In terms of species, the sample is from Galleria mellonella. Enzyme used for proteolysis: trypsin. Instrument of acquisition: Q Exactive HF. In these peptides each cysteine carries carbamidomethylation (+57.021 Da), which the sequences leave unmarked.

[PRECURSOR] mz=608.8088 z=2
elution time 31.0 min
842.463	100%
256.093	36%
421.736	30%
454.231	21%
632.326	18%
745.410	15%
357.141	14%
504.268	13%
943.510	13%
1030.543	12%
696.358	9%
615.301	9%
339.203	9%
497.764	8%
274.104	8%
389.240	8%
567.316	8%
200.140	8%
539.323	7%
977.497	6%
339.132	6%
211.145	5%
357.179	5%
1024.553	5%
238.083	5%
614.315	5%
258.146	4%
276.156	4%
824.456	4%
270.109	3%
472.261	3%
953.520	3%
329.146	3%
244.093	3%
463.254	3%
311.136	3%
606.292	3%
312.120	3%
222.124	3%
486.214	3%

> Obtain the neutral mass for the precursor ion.
A neutral mass of 1215.603 Da follows from (m/z − 1.00728) × 2.

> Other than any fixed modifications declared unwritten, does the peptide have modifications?
Nope.

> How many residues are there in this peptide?
11 residues long.

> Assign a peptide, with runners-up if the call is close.
DASTPLQDLEK
Assignment confidence: 99%
Close rivals: none close

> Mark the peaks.
int PL (211.15), int QD (244.09), b3-H2O+ (256.09), y2-H2O+ (258.15), b3+ (274.10), y2+ (276.16), int PLQ (339.20), b4-H2O+ (357.14), int LQD (357.18), y3+ (389.24), y7++ (421.74), int PLQD (454.23), y8-H2O++ (463.25), y8++ (472.26), y4+ (504.27), int PLQDL (567.32), y5-H2O+ (614.32), y5-NH3+ (615.30), y5+ (632.33), int PLQDLE (696.36), y6+ (745.41), y7-H2O+ (824.46), y7+ (842.46), y8+ (943.51), y9+ (1030.54)

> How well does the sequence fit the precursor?
Since the calculated m/z is 608.8064, the error works out to +3.9 ppm.

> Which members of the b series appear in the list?
b3.

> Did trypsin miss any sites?
None were missed.